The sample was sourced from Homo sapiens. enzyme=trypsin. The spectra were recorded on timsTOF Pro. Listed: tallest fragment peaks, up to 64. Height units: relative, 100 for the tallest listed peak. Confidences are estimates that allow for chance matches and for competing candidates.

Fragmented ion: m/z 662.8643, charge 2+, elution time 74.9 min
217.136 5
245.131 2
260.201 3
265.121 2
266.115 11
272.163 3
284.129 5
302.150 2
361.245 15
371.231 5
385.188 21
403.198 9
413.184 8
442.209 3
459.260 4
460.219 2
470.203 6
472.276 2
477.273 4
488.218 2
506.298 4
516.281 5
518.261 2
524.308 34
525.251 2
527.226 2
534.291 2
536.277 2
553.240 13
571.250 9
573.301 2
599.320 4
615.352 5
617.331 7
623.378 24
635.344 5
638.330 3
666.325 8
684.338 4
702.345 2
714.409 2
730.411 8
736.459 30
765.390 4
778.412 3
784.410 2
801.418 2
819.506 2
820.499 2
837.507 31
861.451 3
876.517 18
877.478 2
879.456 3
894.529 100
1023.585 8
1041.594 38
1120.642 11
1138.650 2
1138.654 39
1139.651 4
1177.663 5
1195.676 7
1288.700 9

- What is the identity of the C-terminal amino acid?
  Lysine (K)

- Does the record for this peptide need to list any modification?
  Nope.

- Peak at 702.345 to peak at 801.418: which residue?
  Spacing 99.073 -> valine (V), residue mass 99.068.

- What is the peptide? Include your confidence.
  EGPFGTLVYTIK
Estimated probability: 99%

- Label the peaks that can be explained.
  894.529,y8
1041.594,y9
524.308,y4
837.507,y7
736.459,y6
623.378,y5
876.517,y8-H2O
361.245,y3
1120.642,y10-H2O
266.115,b3-H2O
571.250,b6-H2O
403.198,int(PFGT)
413.184,b4-H2O
1023.585,y9-H2O
1195.676,y11
470.203,b5-H2O
516.281,int(PFGTL)
284.129,b3
615.352,int(PFGTLV)
371.231,int(GTLV)
1177.663,y11-H2O
506.298,y4-H2O
684.338,b7-H2O
477.273,int(TLVY)
260.201,y2
272.163,int(GTL)
801.418,b8
1138.650,y10
302.150,int(GPF)
265.121,int(YT)
702.345,b7
488.218,b5
460.219,a5
819.506,y7-H2O

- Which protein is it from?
  Metalloproteinase inhibitor 3 (TIMP3, P35625), residues 54 to 65.

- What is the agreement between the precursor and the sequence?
  The calculated value is m/z 662.8610, and the resulting error is +5.0 ppm.

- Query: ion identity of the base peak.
  Peak m/z 894.529 -> y8: the last 8 residues (GTLVYTIK), charge 1+.

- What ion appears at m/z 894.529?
  Assignment for m/z 894.529: y8, i.e. the last 8 residues (GTLVYTIK), charge 1+.